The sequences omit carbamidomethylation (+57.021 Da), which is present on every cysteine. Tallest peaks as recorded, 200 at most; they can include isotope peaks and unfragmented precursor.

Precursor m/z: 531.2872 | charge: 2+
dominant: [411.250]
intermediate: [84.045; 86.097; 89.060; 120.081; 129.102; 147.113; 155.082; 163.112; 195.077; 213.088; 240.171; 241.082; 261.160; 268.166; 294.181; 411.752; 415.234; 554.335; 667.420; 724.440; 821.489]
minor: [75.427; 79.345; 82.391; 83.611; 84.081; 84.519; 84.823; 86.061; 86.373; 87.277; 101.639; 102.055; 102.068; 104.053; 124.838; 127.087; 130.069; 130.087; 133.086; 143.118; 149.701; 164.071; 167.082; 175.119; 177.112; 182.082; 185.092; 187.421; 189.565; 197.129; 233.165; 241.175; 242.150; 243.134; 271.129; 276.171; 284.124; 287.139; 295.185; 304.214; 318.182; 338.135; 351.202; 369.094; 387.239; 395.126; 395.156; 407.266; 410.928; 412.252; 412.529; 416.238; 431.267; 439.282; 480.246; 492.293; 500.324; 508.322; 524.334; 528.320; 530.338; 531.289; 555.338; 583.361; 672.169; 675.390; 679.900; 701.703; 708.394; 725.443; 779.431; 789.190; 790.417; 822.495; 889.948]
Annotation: 147.11: y1, 294.18: y2, 407.27: y3, 554.34: y4, 667.42: y5, 724.44: y6, 821.49: y7, 411.25: y7(2+), 241.08: b2, 338.14: b3, 395.16: b4, 129.10: y1-18, 130.09: y1-17, 276.17: y2-18, 84.05: a1, 213.09: a2, 531.29: parent(2+), 127.09: int. PG-28, 155.08: int. PG, 233.17: int. IF-28, 261.16: int. IF, 268.17: int. PGI, 284.12: int. EPG, 318.18: int. GIF, 415.23: int. PGIF, 431.27: int. GIFI, 528.32: int. PGIFI, 675.39: int. PGIFIF, 84.08: immonium K-17, 86.10: immonium L/I, 102.06: immonium E, 120.08: immonium F, 295.19: y2+i, 411.75: y7(2+)+i, 412.25: y7(2+)+2i, 416.24: int. PGIF+i, 555.34: y4+i, 725.44: y6+i, 822.50: y7+i
Shortlist:
- (pyro)-QEPGIFIFK	99%
Modified residues: cyclisation to pyroglutamate on the N-terminus
Formula: C53H76N10O13
Explained intensity: 73%
Protein match: Uncharacterized AAA domain-containing protein ycf46 (slr0374, Q55589)
Residues: 79-87
Organism: Synechocystis sp.

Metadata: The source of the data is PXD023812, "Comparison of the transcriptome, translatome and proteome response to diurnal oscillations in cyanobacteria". The sample was taken from Synechocystis sp. PCC 6803 substr. GT-I. Sample conditions: strain: PCC 6803 substrain GT-I; material: cells; medium: BG-11; setting: turbidostat photobioreactor, artificial day-night light regime, 7% CO2. Enzyme used for proteolysis: trypsin. The spectra come from Q Exactive HF, and fragmentation was by HCD.